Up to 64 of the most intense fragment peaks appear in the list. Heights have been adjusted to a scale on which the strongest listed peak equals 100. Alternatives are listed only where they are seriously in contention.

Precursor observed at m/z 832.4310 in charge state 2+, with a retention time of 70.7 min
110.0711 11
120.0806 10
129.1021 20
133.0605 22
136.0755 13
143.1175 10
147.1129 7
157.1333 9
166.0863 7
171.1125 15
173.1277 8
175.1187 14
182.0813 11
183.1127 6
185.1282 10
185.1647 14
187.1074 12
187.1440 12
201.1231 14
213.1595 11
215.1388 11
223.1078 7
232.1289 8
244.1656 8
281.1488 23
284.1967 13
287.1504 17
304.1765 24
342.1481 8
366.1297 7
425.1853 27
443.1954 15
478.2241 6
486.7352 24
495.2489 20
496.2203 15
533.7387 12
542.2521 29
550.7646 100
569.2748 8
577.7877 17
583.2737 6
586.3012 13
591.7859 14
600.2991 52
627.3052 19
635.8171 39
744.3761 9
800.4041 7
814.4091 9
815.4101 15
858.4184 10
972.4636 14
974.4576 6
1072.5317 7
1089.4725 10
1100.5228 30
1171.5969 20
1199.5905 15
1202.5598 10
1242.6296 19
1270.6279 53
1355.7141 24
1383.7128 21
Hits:
1. FRPTNQNNQVAIVY | 99%
Modified residues: none | Elemental formula: C74H114N22O22 | Monoisotopic mass: 1662.8478 Da | Intensity explained: 65% | Cleavages seen: 9 of 13 | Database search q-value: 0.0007 | Organism: Bos taurus | Measured neutral mass: 1662.847 Da | Specificity: one end was not made by the enzyme | Order not fixed by the main ion series: F1-R2, P3-Q6
Annotation:
y1+	182.0813
y2+	281.1488
b2+	304.1765
b6+	744.3761
b7+	858.4184
b8+	972.4636
b8++	486.7352
b9+	1100.5228
b9++	550.7646
b10+	1199.5905
b10++	600.2991
b11+	1270.6279
b11++	635.8171
b12+	1383.7128
b2-NH3+	287.1504
b8-NH3++	478.2241
b9-NH3++	542.2521
b10-NH3++	591.7859
b11-NH3++	627.3052
a9+	1072.5317
a10+	1171.5969
a11+	1242.6296
a12+	1355.7141
internal-VA-CO	143.1175
internal-AI-CO	157.1333
internal-VA	171.1125
internal-AI	185.1282
internal-IV-CO	185.1647
internal-IV	213.1595
internal-VAI	284.1967
immonium F	120.0806
immonium Y	136.0755

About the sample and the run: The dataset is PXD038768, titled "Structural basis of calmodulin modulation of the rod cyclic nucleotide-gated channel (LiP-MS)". The sample analysed here came from Bos taurus. Enzymatic digestion was performed using trypsin. Mass spectrometer: Orbitrap Exploris 480. Fragmentation method: HCD.